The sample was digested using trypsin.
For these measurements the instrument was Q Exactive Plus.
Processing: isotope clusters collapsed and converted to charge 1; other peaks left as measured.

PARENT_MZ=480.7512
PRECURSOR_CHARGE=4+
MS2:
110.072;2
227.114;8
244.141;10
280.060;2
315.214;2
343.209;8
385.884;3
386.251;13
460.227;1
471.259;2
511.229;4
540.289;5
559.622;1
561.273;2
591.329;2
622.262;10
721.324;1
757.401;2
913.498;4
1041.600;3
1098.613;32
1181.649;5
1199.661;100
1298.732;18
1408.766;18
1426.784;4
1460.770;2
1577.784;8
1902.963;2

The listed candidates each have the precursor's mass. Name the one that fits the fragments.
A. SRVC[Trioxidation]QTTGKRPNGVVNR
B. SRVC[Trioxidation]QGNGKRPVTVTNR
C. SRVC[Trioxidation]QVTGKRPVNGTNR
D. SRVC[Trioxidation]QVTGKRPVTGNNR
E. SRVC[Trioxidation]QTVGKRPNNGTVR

D. In terms of matched b and y ions, the counts are 7 for A, 7 for B, 14 for C, 16 for D and 11 for E.

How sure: 90%
What each peak is: 1199.661 (y11), 1098.613 (y10), 1408.766 (y13-H2O), 1298.732 (y12), 244.141 (b2), 622.262 (b5), 343.209 (b3), 227.114 (b2-NH3), 1577.784 (y14), 1181.649 (y11-H2O), 1426.784 (y13), 913.498 (y8), 1041.600 (y9), 1460.770 (b13), 757.401 (y7), 280.060 (int C[Trioxidation]Q), 561.273 (y5), 315.214 (a3), 591.329 (y11-H2O++), 721.324 (b6), 559.622 (y15+++), 460.227 (y4)